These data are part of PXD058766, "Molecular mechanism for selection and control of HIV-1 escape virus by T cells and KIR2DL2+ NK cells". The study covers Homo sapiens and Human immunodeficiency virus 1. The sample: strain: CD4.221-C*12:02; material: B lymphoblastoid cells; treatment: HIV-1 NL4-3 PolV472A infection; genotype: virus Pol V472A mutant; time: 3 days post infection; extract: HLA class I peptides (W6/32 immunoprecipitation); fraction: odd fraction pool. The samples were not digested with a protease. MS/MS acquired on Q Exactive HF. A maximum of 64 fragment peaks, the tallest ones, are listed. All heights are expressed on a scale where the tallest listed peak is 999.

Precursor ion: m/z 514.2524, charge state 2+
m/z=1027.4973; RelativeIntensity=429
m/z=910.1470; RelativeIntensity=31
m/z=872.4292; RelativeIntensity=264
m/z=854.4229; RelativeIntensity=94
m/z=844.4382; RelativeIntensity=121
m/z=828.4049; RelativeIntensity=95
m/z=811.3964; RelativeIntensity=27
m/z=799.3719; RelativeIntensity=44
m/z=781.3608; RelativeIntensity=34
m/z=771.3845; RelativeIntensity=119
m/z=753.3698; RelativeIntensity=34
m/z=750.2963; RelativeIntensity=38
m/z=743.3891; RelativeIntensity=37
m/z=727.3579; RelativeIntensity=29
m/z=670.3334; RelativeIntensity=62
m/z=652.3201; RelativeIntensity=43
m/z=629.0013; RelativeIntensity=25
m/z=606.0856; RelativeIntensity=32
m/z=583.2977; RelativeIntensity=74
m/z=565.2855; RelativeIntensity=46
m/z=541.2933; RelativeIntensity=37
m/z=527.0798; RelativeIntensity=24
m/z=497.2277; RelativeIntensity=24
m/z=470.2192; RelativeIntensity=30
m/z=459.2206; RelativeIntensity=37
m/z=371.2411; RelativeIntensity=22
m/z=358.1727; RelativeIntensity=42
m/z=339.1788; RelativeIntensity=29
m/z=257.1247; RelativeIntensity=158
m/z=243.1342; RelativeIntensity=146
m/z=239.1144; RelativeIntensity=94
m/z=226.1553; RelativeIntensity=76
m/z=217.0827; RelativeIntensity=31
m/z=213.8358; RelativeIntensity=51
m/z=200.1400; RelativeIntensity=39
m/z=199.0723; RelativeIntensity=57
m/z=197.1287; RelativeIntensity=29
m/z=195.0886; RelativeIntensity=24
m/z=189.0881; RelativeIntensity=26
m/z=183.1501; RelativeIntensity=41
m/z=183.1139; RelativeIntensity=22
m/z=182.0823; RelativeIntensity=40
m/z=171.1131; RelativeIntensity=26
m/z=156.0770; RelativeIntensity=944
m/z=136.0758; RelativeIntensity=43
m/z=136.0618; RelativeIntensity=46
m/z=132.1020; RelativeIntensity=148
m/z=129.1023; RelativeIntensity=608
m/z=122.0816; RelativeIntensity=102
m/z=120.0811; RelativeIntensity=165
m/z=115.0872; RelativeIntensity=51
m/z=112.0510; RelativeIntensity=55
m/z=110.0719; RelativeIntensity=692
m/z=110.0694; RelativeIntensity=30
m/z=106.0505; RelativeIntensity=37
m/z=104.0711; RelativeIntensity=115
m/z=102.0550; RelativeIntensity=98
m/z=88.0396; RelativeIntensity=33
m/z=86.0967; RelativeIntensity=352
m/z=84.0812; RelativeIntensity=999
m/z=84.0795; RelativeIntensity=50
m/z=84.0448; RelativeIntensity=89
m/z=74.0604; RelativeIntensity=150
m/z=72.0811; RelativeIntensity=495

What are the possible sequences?
[-17.0265]-QARMVTTTH
ID confidence: 99%

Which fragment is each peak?
156.08 y1+
257.12 y2+
358.17 y3+
459.22 y4+
339.18 b3+
470.22 b4+
670.33 b6+
771.38 b7+
872.43 b8+
239.11 y2-H2O+
828.40 y7-NH3+
652.32 b6-H2O+
753.37 b7-H2O+
854.42 b8-H2O+
84.04 a1+
743.39 a7+
844.44 a8+
1027.50 precursor+
72.08 V immonium
74.06 T immonium
110.07 H immonium